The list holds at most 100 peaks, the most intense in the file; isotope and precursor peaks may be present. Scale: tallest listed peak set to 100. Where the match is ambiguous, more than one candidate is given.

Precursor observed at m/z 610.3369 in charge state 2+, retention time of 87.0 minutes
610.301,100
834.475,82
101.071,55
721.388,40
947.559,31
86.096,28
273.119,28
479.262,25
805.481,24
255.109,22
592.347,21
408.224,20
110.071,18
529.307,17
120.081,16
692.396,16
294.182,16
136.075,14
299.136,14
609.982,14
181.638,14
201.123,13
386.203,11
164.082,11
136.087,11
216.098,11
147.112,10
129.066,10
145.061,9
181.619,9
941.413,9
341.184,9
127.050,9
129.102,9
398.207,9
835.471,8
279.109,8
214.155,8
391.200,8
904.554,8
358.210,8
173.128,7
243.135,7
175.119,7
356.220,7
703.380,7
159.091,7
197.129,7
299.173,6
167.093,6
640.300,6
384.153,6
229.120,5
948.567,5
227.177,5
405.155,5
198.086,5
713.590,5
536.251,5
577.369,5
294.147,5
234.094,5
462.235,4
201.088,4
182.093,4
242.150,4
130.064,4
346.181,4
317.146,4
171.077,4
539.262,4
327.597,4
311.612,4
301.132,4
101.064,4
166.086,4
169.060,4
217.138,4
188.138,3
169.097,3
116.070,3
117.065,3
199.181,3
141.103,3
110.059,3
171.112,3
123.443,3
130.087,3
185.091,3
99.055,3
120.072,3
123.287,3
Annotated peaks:
147.112  y1
294.182  y2
408.224  y3
479.262  y4
592.347  y5
721.388  y6
834.475  y7
947.559  y8
145.061  b2
273.119  b3
386.203  b4
129.102  y1-H2O
130.087  y1-NH3
391.200  y3-NH3
462.235  y4-NH3
703.380  y6-H2O
529.307  y9-H2O^2+
127.050  b2-H2O
255.109  b3-H2O
117.065  a2
358.210  a4
198.086  internal SQ-H2O
199.181  internal IL-CO
214.155  internal QI-CO
216.098  internal SQ
227.177  internal IL
242.150  internal QI
243.135  internal LE
299.173  internal LAN
356.220  internal ILE
86.096  Imm-L/I
101.071  Imm-Q
120.081  Imm-F
835.471  y7 isotope
948.567  y8 isotope
Top hit: GSQILELANFK (prob. 0.99)
Mods: none | Elemental formula: C55H90N14O17 | Theoretical neutral mass: 1218.6608 Da | Error: -1.3 ppm | Share of listed intensity explained: 54% | Backbone bonds with an ion: 9 of 10 | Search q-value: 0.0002 | Neutral mass: 1218.659 Da | Order not shown by the fragments: G1-S2

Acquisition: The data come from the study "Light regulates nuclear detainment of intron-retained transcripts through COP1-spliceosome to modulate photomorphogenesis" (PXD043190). This one is from Arabidopsis thaliana. Recorded for this sample: genotype: DCS3 overexpression (HA tag); treatment: immunoprecipitation bait DCS3 (HA tag). Proteolysis: trypsin. The instrument in this experiment was Orbitrap Fusion; ions were fragmented by HCD.